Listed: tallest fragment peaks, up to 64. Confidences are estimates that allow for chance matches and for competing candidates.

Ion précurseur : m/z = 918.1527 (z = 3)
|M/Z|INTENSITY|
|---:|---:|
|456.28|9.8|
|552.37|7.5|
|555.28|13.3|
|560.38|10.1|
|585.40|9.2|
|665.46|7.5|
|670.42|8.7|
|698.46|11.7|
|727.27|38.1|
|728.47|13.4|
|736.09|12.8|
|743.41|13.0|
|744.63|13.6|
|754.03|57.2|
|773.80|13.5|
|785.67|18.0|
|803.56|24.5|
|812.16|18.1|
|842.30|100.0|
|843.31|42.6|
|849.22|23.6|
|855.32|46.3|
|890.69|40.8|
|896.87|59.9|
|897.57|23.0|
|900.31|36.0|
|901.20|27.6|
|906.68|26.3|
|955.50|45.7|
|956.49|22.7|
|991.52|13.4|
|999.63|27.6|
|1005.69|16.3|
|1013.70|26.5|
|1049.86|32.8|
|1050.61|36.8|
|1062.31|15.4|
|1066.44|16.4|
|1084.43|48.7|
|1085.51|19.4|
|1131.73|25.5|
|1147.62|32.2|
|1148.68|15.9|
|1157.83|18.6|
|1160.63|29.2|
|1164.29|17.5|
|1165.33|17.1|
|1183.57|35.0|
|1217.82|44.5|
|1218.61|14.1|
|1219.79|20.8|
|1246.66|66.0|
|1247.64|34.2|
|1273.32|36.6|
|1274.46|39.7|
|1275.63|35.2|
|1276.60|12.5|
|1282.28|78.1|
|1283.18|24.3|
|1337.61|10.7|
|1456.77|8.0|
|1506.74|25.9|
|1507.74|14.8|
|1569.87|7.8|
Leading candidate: no confident match
Neutral mass: 2751.436 Da

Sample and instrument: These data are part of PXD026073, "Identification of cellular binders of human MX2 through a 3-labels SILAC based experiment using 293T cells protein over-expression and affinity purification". Organism(s): Homo sapiens. Experimental condition: strain: 293T; material: cell lysate; extract: streptavidin affinity purification. The proteins were cleaved with trypsin. Acquired on LTQ Orbitrap Velos. Fragment tolerance: 0.5 m/z.